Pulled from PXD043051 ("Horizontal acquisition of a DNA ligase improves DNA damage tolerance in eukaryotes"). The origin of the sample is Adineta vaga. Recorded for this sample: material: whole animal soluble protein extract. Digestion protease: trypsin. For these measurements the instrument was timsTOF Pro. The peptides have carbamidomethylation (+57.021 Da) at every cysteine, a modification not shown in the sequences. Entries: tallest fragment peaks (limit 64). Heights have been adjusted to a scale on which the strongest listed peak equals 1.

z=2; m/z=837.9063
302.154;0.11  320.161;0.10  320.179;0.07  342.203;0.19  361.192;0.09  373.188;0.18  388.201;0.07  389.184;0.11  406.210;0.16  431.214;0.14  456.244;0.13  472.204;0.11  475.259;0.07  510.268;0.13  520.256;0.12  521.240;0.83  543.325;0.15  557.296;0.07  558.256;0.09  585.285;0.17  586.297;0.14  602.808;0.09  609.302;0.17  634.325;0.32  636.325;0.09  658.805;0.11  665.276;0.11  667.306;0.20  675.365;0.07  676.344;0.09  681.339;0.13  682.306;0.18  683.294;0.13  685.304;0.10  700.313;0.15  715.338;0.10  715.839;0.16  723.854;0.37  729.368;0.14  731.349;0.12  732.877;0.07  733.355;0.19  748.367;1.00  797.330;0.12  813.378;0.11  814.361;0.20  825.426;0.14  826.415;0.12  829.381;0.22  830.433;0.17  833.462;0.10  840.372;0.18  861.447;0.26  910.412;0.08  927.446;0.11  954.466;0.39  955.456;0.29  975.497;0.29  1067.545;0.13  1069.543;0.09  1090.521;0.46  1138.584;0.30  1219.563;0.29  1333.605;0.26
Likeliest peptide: no reliable match
Precursor neutral mass: 1673.798 Da